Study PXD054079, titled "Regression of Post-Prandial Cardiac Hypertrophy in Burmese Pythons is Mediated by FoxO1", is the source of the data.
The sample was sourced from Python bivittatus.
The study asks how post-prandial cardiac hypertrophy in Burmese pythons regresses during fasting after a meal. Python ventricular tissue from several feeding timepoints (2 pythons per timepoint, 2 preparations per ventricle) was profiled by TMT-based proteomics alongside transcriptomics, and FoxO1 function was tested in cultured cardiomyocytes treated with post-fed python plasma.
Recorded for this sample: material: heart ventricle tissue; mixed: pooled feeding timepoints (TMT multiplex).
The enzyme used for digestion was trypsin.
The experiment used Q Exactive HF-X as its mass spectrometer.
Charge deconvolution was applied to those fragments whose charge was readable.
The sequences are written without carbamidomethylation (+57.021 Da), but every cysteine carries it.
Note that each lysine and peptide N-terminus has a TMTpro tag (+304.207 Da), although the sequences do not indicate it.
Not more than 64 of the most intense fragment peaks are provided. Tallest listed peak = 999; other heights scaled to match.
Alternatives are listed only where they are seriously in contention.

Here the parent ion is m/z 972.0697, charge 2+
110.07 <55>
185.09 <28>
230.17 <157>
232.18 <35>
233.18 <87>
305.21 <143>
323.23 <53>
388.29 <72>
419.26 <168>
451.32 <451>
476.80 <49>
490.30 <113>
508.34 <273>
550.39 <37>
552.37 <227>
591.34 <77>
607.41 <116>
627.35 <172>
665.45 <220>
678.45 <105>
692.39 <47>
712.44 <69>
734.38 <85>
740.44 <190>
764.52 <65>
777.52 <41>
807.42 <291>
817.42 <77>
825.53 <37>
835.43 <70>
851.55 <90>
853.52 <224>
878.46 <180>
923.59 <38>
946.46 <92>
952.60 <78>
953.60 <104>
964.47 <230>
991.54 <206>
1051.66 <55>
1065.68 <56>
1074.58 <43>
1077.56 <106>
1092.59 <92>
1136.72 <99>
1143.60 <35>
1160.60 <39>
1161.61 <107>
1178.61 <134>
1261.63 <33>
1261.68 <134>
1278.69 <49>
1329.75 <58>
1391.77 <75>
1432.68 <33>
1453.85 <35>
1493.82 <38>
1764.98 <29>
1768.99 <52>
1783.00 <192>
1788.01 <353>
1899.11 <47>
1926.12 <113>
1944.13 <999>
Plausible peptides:
1) NATTDALTSVLTK (confident)
Molecular formula: C72[13C]14H149N17[15N]4O28
Theoretical neutral mass: 1942.1232 Da
Error: +0.8 ppm
From protein: Ankyrin-3 isoform X22 (ANK3, A0A9F5N0V8)
Residues: 3670-3682
Protein's organism: Python bivittatus
Stretches of unproven order: none
Explained peaks: 451.32 is y(1), 807.42 is b(5), 552.37 is y(2), 665.45 is y(3), 991.54 is b(7), 878.46 is b(6), 419.26 is b(1), 305.21 is whole tag, 490.30 is b(2), 1161.61 is b(9)-18, 1136.72 is y(8), 1092.59 is b(8), 851.55 is y(5), 952.60 is y(6), 591.34 is b(3), 1391.77 is b(11), 764.52 is y(4), 1065.68 is y(7), 1278.69 is b(10), 476.80 is y(6)(2+), 692.39 is b(4), 1074.58 is b(8)-18, 1453.85 is y(11)